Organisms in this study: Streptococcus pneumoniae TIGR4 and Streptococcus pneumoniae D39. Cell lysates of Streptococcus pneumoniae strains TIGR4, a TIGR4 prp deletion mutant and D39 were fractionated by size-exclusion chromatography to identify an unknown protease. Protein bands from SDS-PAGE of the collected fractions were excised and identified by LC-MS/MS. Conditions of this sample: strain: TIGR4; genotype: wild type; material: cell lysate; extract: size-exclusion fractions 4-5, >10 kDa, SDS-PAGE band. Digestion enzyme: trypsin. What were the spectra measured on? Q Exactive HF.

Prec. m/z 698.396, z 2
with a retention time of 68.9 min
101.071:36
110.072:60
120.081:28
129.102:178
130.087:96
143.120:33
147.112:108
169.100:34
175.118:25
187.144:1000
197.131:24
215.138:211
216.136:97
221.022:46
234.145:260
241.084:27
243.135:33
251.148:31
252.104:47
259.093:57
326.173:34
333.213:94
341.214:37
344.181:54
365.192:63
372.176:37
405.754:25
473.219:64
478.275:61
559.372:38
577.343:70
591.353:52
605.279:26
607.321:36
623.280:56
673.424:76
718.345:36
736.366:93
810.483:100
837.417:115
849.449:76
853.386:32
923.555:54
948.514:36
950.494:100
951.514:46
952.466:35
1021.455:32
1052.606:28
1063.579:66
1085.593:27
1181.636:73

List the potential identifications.
#1 TIEELHNLLVSK (firm, 99%)

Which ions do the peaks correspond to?
Imm-H 110.072
y1-18 129.102
y1-17 130.087
y1 147.112
a2 187.144
b2-18 197.131
b2 215.138
y2-18 216.136
y2 234.145
IE internal 243.135
LH internal 251.148
EE internal 259.093
b3-18 326.173
y3 333.213
b3 344.181
LHN internal 365.192
IEE internal 372.176
b4 473.219
LHNL internal 478.275
y5 559.372
y6 673.424
y7 810.483
b7 837.417
y8 923.555
b8 950.494
y9 1052.606
b9 1063.579
y10 1181.636

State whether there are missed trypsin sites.
None.

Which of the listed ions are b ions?
b2, b3, b4, b7, b8 and b9.